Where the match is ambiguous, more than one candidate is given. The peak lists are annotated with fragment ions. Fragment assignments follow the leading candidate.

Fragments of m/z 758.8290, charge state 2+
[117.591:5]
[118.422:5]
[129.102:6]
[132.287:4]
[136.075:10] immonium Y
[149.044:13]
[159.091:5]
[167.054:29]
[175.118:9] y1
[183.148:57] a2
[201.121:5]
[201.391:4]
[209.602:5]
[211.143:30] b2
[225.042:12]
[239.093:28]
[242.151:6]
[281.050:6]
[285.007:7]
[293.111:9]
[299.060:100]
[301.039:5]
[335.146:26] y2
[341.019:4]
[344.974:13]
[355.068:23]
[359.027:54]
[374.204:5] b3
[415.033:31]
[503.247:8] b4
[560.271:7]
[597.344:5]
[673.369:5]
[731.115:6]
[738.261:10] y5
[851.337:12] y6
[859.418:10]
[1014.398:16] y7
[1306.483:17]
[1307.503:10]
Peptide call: PIYEYLC[+57.0215]QDC[+57.0215]R
How sure: 99%
Mods: carbamidomethylation on C7 and carbamidomethylation on C10
Molecular formula: C65H97N17O21S2
Theoretical neutral mass: 1515.6486 Da
Precursor error: -3.4 ppm
Intensity explained: 30%
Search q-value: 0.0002
Protein: Putative Regulatory protein, FmdB family (NITMOv2_0963, A0A0K2G8X6)
Species: Nitrospira moscoviensis
Precursor neutral mass: 1515.643 Da

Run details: Taxonomy: Nitrospira moscoviensis. Soluble proteins: bead/sonication lysis, TCA precipitation, urea, DTT/IAM, trypsin, high pH RP fractionation (8 fractions). Membranes: French press, ultracentrifugation, DDM solubilisation, LysC/trypsin/chymotrypsin digests, Oasis HLB. Nano-LC DDA on Q Exactive Plus, duplicate injections. Conditions of this sample: run type: fraction series; strain: M-1; genome: NZ_CP011801.1; material: cells; medium: NOB mineral salts medium with nitrite; setting: membrane bioreactor, steady state; extract: soluble protein fraction, high pH reversed-phase fractionated; fraction: high pH fraction 5. The proteins had been digested by trypsin.